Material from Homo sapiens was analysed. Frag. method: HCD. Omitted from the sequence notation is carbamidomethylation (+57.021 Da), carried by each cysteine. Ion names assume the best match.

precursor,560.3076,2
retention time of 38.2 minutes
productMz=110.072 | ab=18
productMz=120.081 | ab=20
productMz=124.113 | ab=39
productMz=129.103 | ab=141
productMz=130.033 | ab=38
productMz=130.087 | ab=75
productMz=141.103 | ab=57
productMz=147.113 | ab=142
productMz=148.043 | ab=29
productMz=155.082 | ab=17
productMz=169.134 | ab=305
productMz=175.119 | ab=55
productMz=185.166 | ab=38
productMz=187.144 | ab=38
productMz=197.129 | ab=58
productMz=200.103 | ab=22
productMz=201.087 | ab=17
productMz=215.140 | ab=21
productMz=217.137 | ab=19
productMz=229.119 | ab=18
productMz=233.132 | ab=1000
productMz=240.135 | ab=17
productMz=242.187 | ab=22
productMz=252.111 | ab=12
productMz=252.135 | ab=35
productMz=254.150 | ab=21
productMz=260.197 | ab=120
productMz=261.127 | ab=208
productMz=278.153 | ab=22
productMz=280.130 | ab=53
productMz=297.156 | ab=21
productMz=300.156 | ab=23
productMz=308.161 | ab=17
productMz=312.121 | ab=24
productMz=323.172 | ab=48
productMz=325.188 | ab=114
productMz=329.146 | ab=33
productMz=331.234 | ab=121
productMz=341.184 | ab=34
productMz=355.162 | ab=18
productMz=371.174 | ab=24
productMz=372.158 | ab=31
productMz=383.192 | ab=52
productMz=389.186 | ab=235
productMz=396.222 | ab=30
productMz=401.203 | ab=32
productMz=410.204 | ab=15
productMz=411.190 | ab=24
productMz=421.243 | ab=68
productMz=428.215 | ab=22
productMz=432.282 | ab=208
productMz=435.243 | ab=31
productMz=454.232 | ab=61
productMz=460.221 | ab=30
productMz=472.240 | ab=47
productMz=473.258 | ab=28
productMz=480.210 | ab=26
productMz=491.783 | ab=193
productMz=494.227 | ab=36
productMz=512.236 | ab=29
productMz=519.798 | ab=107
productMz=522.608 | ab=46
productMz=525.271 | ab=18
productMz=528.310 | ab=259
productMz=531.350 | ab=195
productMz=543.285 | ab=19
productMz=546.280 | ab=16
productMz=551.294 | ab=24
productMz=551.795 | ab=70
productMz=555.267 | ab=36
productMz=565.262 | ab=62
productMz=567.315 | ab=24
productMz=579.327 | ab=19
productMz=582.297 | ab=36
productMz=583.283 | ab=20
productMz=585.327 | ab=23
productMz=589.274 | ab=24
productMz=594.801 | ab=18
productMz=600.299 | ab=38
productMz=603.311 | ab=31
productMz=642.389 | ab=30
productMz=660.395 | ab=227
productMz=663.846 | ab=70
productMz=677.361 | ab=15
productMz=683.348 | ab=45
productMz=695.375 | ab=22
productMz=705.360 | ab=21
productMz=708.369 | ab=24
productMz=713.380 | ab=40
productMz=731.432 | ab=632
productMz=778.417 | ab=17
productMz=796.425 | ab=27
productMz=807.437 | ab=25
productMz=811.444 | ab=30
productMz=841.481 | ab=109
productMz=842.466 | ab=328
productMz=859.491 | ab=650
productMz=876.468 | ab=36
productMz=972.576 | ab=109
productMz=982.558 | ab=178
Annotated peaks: 147.113: y1+ +K | 260.197: y2+ +L | 331.234: y3+ +A | 432.282: y4+ +T | 531.350: y5+ +V | 660.395: y6+ +E | 731.432: y7+ +A | 859.491: y8+ +Q | 972.576: y9+ +L | 261.127: b2+ +M[+15.9949]L | 389.186: b3+ +Q | 460.221: b4+ +A | 129.103: y1-H2O+ | 130.087: y1-NH3+ | 242.187: y2-H2O+ | 642.389: y6-H2O+ | 841.481: y8-H2O+ | 842.466: y8-NH3+ | 421.243: y8-H2O++ | 197.129: b2-CH4SO+ | 325.188: b3-CH4SO+ | 371.174: b3-H2O+ | 372.158: b3-NH3+ | 396.222: b4-CH4SO+ | 525.271: b5-CH4SO+ | 796.425: b8-CH4SO+ | 233.132: a2+ | 528.310: prec-CH4SO++ | 551.795: prec-NH3++ | 200.103: internal QA | 201.087: internal AE | 229.119: internal EV | 300.156: internal AEV | 329.146: internal QAE | 401.203: internal AEVT | 428.215: internal QAEV
Likeliest peptide: M[+15.9949]LQAEVTALK [0.99]
Mods: oxidation on M1; Formula: C48H86N12O16S; Monoisotopic mass: 1118.6005 Da; From protein: Guanine nucleotide exchange factor for Rab-3A (RAB3IL1, Q8TBN0); Organism: Homo sapiens; Observed mass: 1118.601 Da; Residues whose order the peaks leave open: none